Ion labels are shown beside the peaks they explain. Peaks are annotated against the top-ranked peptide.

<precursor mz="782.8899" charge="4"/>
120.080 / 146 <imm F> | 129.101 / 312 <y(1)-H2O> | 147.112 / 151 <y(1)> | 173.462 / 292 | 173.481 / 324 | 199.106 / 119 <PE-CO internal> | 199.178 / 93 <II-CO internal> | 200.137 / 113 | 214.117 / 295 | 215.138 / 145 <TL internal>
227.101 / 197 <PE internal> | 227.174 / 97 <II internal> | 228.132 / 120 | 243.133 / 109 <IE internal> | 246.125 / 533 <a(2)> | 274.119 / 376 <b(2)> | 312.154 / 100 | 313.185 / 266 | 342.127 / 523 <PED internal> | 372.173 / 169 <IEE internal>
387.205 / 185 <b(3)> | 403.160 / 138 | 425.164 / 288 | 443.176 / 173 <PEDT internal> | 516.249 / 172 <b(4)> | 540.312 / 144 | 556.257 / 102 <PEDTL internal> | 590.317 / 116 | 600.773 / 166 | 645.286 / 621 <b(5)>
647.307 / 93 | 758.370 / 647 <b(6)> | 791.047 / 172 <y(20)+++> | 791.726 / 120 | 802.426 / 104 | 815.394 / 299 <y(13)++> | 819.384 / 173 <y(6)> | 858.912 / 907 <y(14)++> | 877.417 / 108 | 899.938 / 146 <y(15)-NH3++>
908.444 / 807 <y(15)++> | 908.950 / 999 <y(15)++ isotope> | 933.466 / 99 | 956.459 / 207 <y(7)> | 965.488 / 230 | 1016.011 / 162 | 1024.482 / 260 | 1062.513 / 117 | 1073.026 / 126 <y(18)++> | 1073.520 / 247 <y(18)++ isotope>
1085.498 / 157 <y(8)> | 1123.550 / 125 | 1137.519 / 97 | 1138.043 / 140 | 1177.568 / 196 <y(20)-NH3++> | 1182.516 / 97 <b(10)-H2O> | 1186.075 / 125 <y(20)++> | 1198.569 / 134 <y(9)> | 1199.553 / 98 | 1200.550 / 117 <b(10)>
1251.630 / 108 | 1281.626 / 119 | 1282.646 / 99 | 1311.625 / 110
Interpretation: C[Carbamidomethyl]IIEEIPEDTLVSGNFLLEHWDENKK [confident, 99%]
PTMs: carbamidomethylation on C1 | Chemical formula: C139H214N34O46S | Calculated monoisotopic mass: 3127.5172 Da | Mass error: +4.2 ppm | Matched intensity: 68% | Bond coverage: 15 of 25 | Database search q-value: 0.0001 | Observed mass: 3127.530 Da

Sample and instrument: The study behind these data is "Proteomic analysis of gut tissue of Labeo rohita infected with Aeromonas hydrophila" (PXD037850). The sample analysed here came from Labeo rohita. Sample conditions: material: intestine tissue; treatment: vehicle (PBS injection); time: 48 hours post infection. The proteins were cleaved with trypsin. MS/MS on Orbitrap Fusion, fragmentation by HCD.